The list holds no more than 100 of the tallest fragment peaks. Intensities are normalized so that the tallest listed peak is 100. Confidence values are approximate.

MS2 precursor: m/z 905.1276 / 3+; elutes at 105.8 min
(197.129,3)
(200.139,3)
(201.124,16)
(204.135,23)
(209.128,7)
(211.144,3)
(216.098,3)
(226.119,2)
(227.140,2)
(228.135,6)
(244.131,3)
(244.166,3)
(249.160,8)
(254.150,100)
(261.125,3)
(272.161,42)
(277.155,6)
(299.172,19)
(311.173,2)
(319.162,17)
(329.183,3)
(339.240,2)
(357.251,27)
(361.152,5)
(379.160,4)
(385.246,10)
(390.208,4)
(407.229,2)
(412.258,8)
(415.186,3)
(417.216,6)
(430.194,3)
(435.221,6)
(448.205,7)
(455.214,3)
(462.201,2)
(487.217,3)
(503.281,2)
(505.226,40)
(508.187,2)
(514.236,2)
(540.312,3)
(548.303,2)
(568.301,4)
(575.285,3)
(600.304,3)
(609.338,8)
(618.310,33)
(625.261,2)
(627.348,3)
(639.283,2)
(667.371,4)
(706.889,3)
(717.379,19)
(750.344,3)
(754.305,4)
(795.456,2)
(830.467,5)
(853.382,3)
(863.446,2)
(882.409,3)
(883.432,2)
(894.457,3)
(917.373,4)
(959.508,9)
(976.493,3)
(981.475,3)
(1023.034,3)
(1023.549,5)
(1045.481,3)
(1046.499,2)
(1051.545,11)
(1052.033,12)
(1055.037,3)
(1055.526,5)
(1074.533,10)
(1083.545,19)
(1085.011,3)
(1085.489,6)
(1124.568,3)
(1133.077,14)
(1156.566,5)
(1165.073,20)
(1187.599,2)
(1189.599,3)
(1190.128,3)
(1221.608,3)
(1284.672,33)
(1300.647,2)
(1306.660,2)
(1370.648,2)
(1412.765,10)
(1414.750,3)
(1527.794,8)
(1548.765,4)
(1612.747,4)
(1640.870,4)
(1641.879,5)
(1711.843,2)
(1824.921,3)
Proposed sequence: LSAIYGGTYM(+15.99)LDKPIDEIVLGEDGK [almost certain, 99%]
Monoisotopic mass: 2712.3568 Da; Precursor error: +1.5 ppm; Cleavages seen: 20 of 24; Organism: Bombyx mori; Measured neutral mass: 2712.361 Da; Order taken from the database: G7-Y9, P14-I15, G24-K25
Explained peaks: b(2) = 201.124, y(2) = 204.135, internal PI = 211.144, internal GGT = 216.098, internal DK = 244.131, a(3) = 244.166, internal IY-CO = 249.160, b(3)-H2O = 254.150, internal M(+15.99)L = 261.125, b(3) = 272.161, internal IY = 277.155, y(3) = 319.162, internal KPI = 339.240, a(4) = 357.251, internal YGGT = 379.160, b(4) = 385.246, internal LGED = 415.186, y(4)-H2O = 430.194, internal SAIY = 435.221, y(4) = 448.205, internal PIDE = 455.214, y(5)-H2O = 487.217, y(5) = 505.226, internal PIDEI = 568.301, y(6)-H2O = 600.304, y(6) = 618.310, internal PIDEIV = 667.371, y(13)++ = 706.889, y(7) = 717.379, y(8) = 830.467, y(16)++ = 894.457, y(9) = 959.508, y(19)-CH4SO++ = 1023.034, y(20)-CH4SO++ = 1051.545, y(19)++ = 1055.037, y(10) = 1074.533, y(20)++ = 1083.545, y(21)-CH4SO++ = 1133.077, y(21)-NH3++ = 1156.566, y(21)++ = 1165.073, b(22)-NH3++ = 1189.599, y(22)++ = 1221.608, y(12) = 1284.672, y(24)++ = 1300.647, y(13) = 1412.765, y(14) = 1527.794, y(15) = 1640.870, y(15) 13C = 1641.879

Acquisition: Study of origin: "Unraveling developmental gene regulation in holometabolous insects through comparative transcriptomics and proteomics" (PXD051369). The sample comes from Bombyx mori. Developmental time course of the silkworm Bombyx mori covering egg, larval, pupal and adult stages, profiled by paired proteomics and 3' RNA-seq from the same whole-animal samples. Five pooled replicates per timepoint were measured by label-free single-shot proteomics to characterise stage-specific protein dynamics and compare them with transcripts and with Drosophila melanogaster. Recorded for this sample: material: whole animal; time: egg, freshly laid (white); stage: egg. Protein digestion was performed with trypsin. Which instrument and fragmentation? Orbitrap Exploris 480 and HCD.